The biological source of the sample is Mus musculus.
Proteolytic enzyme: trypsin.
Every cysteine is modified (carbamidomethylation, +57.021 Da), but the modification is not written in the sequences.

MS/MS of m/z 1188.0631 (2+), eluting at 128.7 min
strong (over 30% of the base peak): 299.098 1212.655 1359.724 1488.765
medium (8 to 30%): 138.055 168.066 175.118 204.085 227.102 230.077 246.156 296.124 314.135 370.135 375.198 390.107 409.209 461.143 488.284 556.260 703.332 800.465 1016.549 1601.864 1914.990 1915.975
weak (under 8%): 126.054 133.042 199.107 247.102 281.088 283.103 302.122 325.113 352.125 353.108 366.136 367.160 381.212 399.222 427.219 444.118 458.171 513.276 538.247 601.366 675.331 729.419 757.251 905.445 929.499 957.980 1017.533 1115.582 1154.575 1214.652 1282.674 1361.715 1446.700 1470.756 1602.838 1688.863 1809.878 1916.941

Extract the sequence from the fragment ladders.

Given a precursor m/z of 1188.0631 and a charge of 2+, the neutral mass equals 2374.112 Da.

y-ion series, C-terminus onward, starting at 19.018 (water plus a proton):
y1 175.118: +156.100 = R
y2 246.156: +71.038 = A
y3 375.198: +129.042 = E
y4 488.284: +113.086 = L/I
y5 601.366: +113.082 = L/I
y6 729.419: +128.053 = Q
y7 800.465: +71.046 = A
y8 929.499: +129.034 = E
y9 1016.549: +87.050 = S
y11 1212.655: +196.106 = a mass that would fit P + V
y12 1359.724: +147.069 = F
y13 1488.765: +129.041 = E
y14 1601.864: +113.099 = L/I
y? 1914.990: +313.126 = an unread stretch
Between the last y ion and the whole peptide (MH+): 460.13 = an unread stretch

b ladder, read from the N-terminal end, beginning with a proton (1.007):
b2 230.077: +229.070 = a mass that would fit D + N
b3 390.107: +160.030 = C(+57.02)
b4 461.143: +71.036 = A

These singly charged ions give only part of the sequence: [229.070]CA[313.126]LEF[196.106]SEAQLLEAR. Mass does not tell L from I, so L stands for either.

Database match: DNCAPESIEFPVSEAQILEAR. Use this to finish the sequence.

229.070 = DN (calculated 229.070)
313.126 = PES (calculated 313.127)
196.106 = PV (calculated 196.121)
Total: 2374.111 Da calculated, 2374.112 Da from the precursor.

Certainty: near certain, 99%
Peak identities: 175.118 -> y(1) +R; 246.156 -> y(2) +A; 375.198 -> y(3) +E; 488.284 -> y(4) +L; 601.366 -> y(5) +I; 729.419 -> y(6) +Q; 800.465 -> y(7) +A; 929.499 -> y(8) +E; 1016.549 -> y(9) +S; 1212.655 -> y(11) +PV; 1359.724 -> y(12) +F; 1488.765 -> y(13) +E; 1601.864 -> y(14) +I; 1688.863 -> y(15) +S; 1914.990 -> y(17) +PE; 957.980 -> y(17)(2+); 230.077 -> b(2) +DN; 390.107 -> b(3) +C; 461.143 -> b(4) +A; 1470.756 -> y(13)-H2O; 444.118 -> b(4)-NH3; 757.251 -> b(7)-NH3; 199.107 -> PE-CO internal; 227.102 -> PE internal; 296.124 -> PES-H2O internal; 314.135 -> PES internal; 427.219 -> PESI internal; 458.171 -> CAPE internal; 556.260 -> PESIE internal; 703.332 -> PESIEF internal; 133.042 -> imm C(cam)